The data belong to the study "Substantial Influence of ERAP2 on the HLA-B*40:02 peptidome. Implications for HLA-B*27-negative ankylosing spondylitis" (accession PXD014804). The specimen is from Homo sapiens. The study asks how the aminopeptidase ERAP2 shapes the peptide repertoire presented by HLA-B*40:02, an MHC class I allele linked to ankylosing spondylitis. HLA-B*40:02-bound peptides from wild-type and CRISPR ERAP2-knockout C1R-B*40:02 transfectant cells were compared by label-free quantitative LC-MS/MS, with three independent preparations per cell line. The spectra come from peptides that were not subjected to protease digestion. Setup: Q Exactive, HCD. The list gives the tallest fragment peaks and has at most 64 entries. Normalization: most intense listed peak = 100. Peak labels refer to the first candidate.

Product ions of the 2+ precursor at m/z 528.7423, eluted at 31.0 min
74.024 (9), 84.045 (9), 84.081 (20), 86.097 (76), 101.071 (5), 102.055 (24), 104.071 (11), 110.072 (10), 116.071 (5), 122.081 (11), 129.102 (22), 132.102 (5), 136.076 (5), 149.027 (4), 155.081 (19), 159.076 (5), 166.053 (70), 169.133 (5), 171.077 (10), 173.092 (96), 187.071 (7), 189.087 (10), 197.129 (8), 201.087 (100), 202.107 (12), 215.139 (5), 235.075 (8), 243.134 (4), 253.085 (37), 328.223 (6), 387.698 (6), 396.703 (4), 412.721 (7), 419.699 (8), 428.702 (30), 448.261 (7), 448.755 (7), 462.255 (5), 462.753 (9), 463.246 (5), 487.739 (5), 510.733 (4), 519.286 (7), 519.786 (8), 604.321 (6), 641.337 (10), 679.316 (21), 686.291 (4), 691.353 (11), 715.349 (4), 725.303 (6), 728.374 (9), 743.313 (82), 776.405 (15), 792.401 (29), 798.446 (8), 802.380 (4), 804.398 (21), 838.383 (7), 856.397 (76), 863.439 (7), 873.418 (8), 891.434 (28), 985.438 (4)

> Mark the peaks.
166.053: y1 +M[Oxidation], 253.085: y2 +S, 686.291: y5 +RNY, 743.313: y6 +G, 856.397: y7 +I, 428.702: y7(2+), 985.438: y8 +E, 201.087: b2 +AE, 641.337: b6, 804.398: b7 +Y, 891.434: b8 +S, 189.087: y2-CH4SO, 235.075: y2-H2O, 679.316: y6-CH4SO, 725.303: y6-H2O, 792.401: y7-CH4SO, 838.383: y7-H2O, 396.703: y7-CH4SO(2+), 419.699: y7-H2O(2+), 873.418: b8-H2O, 173.092: a2, 776.405: a7, 863.439: a8, 215.139: int EI-CO, 243.134: int EI, 84.045: E-H2O immonium, 86.097: L/I immonium, 102.055: E immonium, 136.076: Y immonium

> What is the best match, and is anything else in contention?
AEIGRNYSM[Oxidation] (confidence 0.99)